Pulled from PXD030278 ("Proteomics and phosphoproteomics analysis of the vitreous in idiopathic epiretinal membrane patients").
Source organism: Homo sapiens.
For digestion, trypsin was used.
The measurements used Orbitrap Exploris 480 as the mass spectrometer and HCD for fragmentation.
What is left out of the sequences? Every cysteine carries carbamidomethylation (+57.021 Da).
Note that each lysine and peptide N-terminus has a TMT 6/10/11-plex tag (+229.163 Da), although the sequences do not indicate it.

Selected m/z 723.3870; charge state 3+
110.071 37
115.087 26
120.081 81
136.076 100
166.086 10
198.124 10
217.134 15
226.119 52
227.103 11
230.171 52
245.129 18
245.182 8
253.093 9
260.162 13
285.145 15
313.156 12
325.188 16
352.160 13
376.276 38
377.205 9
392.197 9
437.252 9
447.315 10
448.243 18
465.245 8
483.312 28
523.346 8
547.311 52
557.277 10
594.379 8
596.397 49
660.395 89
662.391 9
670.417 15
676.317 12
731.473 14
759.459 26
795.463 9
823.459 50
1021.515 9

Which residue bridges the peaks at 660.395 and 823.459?
The residue matching the gap of 163.064 is tyrosine (Y), residue mass 163.063.

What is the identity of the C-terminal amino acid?
F = phenylalanine.

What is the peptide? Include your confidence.
M(ox)AVLYPQVIVDHPFFF [very high]

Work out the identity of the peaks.
166.086 y(1); 313.156 y(2); 557.277 y(4); 1021.515 y(8); 377.205 b(1); 448.243 b(2); 547.311 b(3); 660.395 b(4); 823.459 b(5); 483.312 b(3)-CH4SO; 596.397 b(4)-CH4SO; 759.459 b(5)-CH4SO; 795.463 a(5); 198.124 int. PQ-CO; 217.134 int. PF-CO; 226.119 int. PQ; 245.129 int. PF; 253.093 int. DH; 325.188 int. PQV; 352.160 int. VDH; 392.197 int. PFF; 465.245 int. IVDH; 110.071 immonium H; 120.081 immonium F; 136.076 immonium Y; 230.171 whole tag